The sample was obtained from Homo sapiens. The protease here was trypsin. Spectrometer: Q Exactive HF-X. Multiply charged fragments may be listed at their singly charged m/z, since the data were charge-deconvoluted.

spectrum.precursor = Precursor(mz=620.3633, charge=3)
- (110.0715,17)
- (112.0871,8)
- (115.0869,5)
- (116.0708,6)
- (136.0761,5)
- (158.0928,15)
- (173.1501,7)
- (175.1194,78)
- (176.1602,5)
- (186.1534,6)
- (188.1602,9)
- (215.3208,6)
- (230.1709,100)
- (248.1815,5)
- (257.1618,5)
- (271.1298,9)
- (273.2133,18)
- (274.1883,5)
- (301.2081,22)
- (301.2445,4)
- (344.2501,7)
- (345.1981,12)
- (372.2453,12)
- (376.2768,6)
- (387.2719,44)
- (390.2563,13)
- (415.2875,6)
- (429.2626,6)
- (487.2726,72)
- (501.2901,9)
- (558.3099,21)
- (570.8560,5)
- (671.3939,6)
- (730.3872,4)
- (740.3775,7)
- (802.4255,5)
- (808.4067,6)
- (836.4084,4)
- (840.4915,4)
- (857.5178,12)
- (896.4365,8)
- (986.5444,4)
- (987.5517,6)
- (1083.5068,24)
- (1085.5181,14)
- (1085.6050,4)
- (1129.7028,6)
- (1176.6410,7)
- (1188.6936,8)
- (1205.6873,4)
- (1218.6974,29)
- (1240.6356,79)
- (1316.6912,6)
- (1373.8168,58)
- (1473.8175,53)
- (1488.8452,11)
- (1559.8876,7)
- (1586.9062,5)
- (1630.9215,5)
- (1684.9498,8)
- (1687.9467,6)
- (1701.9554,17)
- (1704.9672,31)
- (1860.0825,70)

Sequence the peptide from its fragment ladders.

Taking the precursor at m/z 620.3633 with its charge of 3+, we get a neutral mass of 1858.068 Da.

Beginning at water plus a proton (19.018), read the y ions from the C-terminus:
y1 175.1194: +156.1016 = R
y2 274.1883: +99.0689 = V
y3 387.2719: +113.0836 = L/I
y ion 730.3872: +343.1153 = a gap, not read here
y ion 1188.6936: +458.3064 = maybe K(+229.16) + T; order not shown
What remains between the final y ion and the whole peptide (MH+)? 670.38 = a gap, not read here

Reading from the N-terminal end, the b series starts at a proton (1.007):
b1 301.2081: +300.2008 = A with the terminal +229.16
b2 372.2453: +71.0372 = A
b3 487.2726: +115.0273 = a mass that would fit D
b4 558.3099: +71.0373 = A
b5 671.3939: +113.0840 = L/I
b7 1129.7028: +458.3089 = maybe K(+229.16) + T; order not shown

Reading, N- to C-terminus: (tmt)-AA[gap 115.0273]AL[gap 458.3089][gap 343.1153]LVR (unresolved stretches are given as masses). I and L are not distinguished.

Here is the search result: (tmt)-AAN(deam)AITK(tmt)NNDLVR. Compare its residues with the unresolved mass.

N(deam) weighs 115.027, for the gap of 115.0273.
TK(tmt) weighs 458.306, for the gap of 458.3089.
NND weighs 343.113, for the gap of 343.1153.
Its calculated mass is 1858.068 Da, and the precursor gives 1858.068.

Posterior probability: 99%
Peaks accounted for: 112.0871: immonium R-NH3; 158.0928: y(1)-NH3+; 175.1194: y(1)+; 230.1709: cleaved tag; 257.1618: y(2)-NH3+; 273.2133: a(1)+; 274.1883: y(2)+; 301.2081: b(1)+; 344.2501: a(2)+; 372.2453: b(2)+; 387.2719: y(3)+; 487.2726: b(3)+; 558.3099: b(4)+; 671.3939: b(5)+; 730.3872: y(6)+; 1129.7028: b(7)+; 1188.6936: y(8)+